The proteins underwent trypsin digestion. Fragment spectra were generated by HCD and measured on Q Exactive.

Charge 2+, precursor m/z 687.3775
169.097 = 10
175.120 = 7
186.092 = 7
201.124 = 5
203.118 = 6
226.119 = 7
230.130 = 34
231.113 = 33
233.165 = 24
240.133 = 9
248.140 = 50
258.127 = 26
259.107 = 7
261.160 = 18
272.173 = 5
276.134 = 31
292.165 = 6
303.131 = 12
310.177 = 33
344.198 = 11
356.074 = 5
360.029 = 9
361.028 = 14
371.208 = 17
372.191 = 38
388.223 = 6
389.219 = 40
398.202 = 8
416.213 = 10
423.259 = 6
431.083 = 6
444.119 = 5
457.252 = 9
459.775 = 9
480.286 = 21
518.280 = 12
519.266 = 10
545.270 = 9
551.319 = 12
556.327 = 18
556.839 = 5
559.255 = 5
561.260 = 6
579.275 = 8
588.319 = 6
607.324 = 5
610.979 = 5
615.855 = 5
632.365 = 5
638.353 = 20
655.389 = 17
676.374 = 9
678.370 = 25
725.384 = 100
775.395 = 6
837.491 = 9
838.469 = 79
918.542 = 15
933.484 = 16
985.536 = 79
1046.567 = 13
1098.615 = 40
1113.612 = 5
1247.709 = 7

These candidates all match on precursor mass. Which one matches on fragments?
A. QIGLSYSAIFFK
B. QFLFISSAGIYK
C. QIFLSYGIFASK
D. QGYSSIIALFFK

B, QFLFISSAGIYK.

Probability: 99%
Matched peaks: 310.177 (y2); 423.259 (y3); 480.286 (y4); 551.319 (y5); 638.353 (y6); 725.384 (y7); 838.469 (y8); 985.536 (y9); 1098.615 (y10); 276.134 (b2); 389.219 (b3); 292.165 (y2-H2O); 258.127 (b2-H2O); 259.107 (b2-NH3); 371.208 (b3-H2O); 372.191 (b3-NH3); 518.280 (b4-H2O); 519.266 (b4-NH3); 933.484 (b9-H2O); 1046.567 (b10-H2O); 248.140 (a2); 678.370 (parent-H2O(2+)); 201.124 (internal IS); 233.165 (internal FL-CO); 261.160 (internal FL); 303.131 (internal SSAG)